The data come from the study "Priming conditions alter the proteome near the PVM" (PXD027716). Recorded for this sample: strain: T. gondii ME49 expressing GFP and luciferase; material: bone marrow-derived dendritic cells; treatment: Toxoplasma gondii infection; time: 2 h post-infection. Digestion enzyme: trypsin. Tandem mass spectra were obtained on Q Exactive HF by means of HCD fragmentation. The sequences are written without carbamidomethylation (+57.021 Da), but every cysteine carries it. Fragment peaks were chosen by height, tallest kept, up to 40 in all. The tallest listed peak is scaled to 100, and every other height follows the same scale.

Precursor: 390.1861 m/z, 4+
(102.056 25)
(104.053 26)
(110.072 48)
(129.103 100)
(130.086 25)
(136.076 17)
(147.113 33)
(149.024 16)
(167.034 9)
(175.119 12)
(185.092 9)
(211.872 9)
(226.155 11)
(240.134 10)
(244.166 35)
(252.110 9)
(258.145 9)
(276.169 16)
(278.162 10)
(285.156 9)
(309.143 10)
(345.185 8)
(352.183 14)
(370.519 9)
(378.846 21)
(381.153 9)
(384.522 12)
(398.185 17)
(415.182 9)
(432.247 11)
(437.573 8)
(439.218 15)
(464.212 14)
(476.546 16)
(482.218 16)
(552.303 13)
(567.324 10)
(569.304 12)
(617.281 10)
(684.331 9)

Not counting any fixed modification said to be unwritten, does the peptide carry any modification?
Nope.

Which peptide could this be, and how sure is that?
IKEEMNEDHSTPK, probability 0.99

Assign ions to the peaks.
129.103 y1-H2O, 110.072 imm H, 244.166 y2, 147.113 y1, 104.053 imm M, 130.086 y1-NH3, 102.056 imm E, 398.185 y7-H2O++, 482.218 y12+++, 464.212 y8++, 569.304 y5, 226.155 y2-H2O, 432.247 y4, 684.331 y6, 285.156 y5++

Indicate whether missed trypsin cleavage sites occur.
1: after K2.

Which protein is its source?
Serine/threonine-protein kinase TAO3 (Taok3, Q8BYC6), residues 563 to 575.

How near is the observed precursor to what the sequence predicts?
The calculated value is m/z 390.1858, and the resulting error is +0.8 ppm.